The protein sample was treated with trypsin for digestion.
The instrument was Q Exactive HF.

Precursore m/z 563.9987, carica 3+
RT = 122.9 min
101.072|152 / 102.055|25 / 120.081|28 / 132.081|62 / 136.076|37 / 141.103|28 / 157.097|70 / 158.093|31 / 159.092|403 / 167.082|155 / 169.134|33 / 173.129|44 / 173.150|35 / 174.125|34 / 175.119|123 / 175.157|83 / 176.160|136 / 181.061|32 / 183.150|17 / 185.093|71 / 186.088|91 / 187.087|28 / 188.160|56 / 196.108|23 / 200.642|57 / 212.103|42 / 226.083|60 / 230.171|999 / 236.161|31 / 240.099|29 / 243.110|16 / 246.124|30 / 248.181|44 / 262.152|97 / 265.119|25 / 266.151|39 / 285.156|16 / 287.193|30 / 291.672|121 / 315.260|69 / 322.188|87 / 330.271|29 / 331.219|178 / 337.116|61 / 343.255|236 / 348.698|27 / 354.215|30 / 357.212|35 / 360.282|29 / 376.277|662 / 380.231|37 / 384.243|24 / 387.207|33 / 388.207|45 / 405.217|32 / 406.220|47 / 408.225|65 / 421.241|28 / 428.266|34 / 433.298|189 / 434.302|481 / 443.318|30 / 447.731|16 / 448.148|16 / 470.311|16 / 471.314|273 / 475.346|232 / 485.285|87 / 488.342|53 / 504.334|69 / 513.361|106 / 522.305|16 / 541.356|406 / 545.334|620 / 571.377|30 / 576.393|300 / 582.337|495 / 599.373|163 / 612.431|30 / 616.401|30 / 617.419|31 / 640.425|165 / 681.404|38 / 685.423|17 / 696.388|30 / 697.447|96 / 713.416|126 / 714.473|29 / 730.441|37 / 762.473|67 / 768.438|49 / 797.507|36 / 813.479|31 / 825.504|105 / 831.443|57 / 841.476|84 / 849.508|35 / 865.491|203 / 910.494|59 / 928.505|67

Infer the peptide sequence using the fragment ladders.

For precursor m/z 563.9987 and charge 3+: neutral mass 1688.974 Da.

Here is the y series, read from the C-terminus and starting from water plus a proton (19.018):
y1 376.277: +357.259 = K(+229.16)
y2 475.346: +99.069 = V
y3 576.393: +101.047 = T
y4 762.473: +186.080 = W
y5 849.508: +87.035 = S
Gap from the last y ion to MH+: 840.47 = an unresolved gap

Take a proton (1.007) as the start and read the b series from the N-terminus:
b1 343.255: +342.248 = L/I with the terminal +229.16
b2 471.314: +128.059 = Q
b3 599.373: +128.059 = Q
b4 713.416: +114.043 = N
b5 841.476: +128.060 = Q
b6 928.505: +87.029 = S

It matches (tmt)-LQQNQSWTVK(tmt), which is 1688.962 Da by calculation. The mass differences alone cannot distinguish L from I.

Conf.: 99%
Fragment annotation: y1 (376.277), y2 (475.346), y3 (576.393), y4 (762.473), y5 (849.508), b1 (343.255), b2 (471.314), b3 (599.373), b4 (713.416), b5 (841.476), b6 (928.505), b4-NH3 (696.388), b6-H2O (910.494), a1 (315.260), a2 (443.318), a3 (571.377), a4 (685.423), a5 (813.479), int(WTV) (387.207), immonium Q (101.072), immonium W (159.092), intact tag (230.171)